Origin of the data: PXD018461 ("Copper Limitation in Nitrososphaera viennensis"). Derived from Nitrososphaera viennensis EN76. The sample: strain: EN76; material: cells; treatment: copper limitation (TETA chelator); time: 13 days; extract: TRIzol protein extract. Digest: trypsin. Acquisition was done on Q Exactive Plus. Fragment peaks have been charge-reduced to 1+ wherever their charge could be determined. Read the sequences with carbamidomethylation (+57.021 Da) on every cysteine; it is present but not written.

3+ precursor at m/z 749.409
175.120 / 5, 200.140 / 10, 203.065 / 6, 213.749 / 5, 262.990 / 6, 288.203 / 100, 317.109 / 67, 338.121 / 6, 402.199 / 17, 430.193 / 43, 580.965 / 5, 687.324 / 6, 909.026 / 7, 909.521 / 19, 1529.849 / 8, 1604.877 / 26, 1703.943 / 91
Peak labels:
mz,ion
175.120,y1
203.065,b2
288.203,y2
317.109,b3
402.199,a4
430.193,b4
1604.877,y14
1703.943,y15
Peptide call: SDNLIVALVVVESQYGRDLR (strong)
Monoisotopic mass: 2245.2066 Da | Protein: Uncharacterized protein (NVIE_020700, A0A060HME5) | Measured neutral mass: 2245.205 Da